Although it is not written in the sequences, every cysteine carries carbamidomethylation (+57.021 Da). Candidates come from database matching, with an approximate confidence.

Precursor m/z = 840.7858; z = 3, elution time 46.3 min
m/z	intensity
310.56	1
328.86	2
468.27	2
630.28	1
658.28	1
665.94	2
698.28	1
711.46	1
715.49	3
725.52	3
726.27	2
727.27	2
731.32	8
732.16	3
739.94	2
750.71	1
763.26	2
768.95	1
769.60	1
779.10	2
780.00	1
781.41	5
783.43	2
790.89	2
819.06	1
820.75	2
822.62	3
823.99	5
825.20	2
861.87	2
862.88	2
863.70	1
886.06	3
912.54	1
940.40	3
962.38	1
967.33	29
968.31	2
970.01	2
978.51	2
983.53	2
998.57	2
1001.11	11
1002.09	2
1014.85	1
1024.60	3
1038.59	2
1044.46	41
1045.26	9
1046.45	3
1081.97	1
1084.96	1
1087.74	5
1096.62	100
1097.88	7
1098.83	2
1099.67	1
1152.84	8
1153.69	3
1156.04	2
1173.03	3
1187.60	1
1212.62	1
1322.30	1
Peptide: SQIPVATTLMGIGAMPETHPLSLR
Posterior probability: 90%
Theoretical neutral mass: 2519.3240 Da
Precursor mass error: +4.6 ppm
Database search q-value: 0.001
Source protein: Acetolactate synthase (Amuc_1650, B2UM25)
Protein positions: 243-266
Precursor neutral mass: 2519.336 Da
Assigned peaks:
310.56	1	n/a
328.86	2	n/a
468.27	2	n/a
630.28	1	n/a
658.28	1	n/a
665.94	2	n/a
698.28	1	n/a
711.46	1	n/a
715.49	3	n/a
725.52	3	n/a
726.27	2	n/a
727.27	2	n/a
731.32	8	n/a
732.16	3	n/a
739.94	2	n/a
750.71	1	n/a
763.26	2	n/a
768.95	1	n/a
769.60	1	n/a
779.10	2	n/a
780.00	1	n/a
781.41	5	b8-NH3
783.43	2	n/a
790.89	2	n/a
819.06	1	n/a
820.75	2	n/a
822.62	3	n/a
823.99	5	n/a
825.20	2	n/a
861.87	2	y16 2+
862.88	2	n/a
863.70	1	n/a
886.06	3	n/a
912.54	1	n/a
940.40	3	n/a
962.38	1	n/a
967.33	29	n/a
968.31	2	n/a
970.01	2	n/a
978.51	2	n/a
983.53	2	n/a
998.57	2	n/a
1001.11	11	n/a
1002.09	2	n/a
1014.85	1	n/a
1024.60	3	b10-H2O
1038.59	2	n/a
1044.46	41	n/a
1045.26	9	n/a
1046.45	3	n/a
1081.97	1	n/a
1084.96	1	n/a
1087.74	5	y21-H2O 2+
1096.62	100	y21 2+
1097.88	7	n/a
1098.83	2	n/a
1099.67	1	n/a
1152.84	8	y22 2+
1153.69	3	n/a
1156.04	2	n/a
1173.03	3	n/a
1187.60	1	n/a
1212.62	1	n/a
1322.30	1	n/a

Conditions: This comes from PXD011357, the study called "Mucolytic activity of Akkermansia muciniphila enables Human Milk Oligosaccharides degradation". Organism: Akkermansia muciniphila ATCC BAA-835. The study asks whether Akkermansia muciniphila can grow on human milk and degrade human milk oligosaccharides using its mucin-degrading enzymes. Label-free proteomics compared cells grown in basal medium with purified mucin (15 h) against cells grown with 10% human milk (48 h), with 4 biological replicates each and each gel lane cut into three slices. Recorded for this sample: strain: Muc T (ATCC BAA-835); material: cells; genotype: wild type; medium: basal medium with 0.5% purified mucin; time: 15 h. Peptides were generated by digestion with trypsin. Acquisition details: instrument LTQ Orbitrap, fragmentation CID. Fragment masses are of low resolution, good to about 0.5 m/z.